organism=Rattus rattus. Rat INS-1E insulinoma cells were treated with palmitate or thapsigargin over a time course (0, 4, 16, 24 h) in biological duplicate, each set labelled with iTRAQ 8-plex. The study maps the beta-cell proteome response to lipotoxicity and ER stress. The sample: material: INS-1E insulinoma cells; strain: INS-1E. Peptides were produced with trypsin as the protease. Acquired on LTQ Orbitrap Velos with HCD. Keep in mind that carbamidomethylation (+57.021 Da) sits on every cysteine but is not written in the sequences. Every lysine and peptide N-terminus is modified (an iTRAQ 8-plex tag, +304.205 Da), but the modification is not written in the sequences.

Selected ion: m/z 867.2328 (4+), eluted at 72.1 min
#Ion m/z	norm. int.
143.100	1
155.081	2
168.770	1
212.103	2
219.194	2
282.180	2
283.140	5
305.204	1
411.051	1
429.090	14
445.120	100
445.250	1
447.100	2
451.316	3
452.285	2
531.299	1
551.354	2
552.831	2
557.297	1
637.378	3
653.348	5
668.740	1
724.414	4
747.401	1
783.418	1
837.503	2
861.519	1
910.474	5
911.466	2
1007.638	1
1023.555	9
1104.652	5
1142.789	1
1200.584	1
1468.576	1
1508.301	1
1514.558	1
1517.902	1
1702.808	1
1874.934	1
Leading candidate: FVCAQLPNAVLESISVIDTPGILSGEK
ID confidence: 0.90
Competing matches: -
Modified residues: only the fixed ones | Elemental formula: C141[13C]14H257N37[15N]2O47S | Calculated mass: 3464.9050 Da | Precursor mass error: -0.8 ppm | Cleavages seen: 9 of 26 | Source protein: EH domain-containing protein 3 (Ehd3, Q8R491) | Location: 136-162 | Stretches of unproven order: C3-Q5, P7-T19, P20-I22, G25-E26
Marked peaks:
451.316: y_1
637.378: y_3
724.414: y_4
837.503: y_5
1104.652: y_8
552.831: y_8^2+
452.285: b_1
551.354: b_2
910.474: b_5
1023.555: b_6
283.140: internal PNA
911.466: b_5 iso1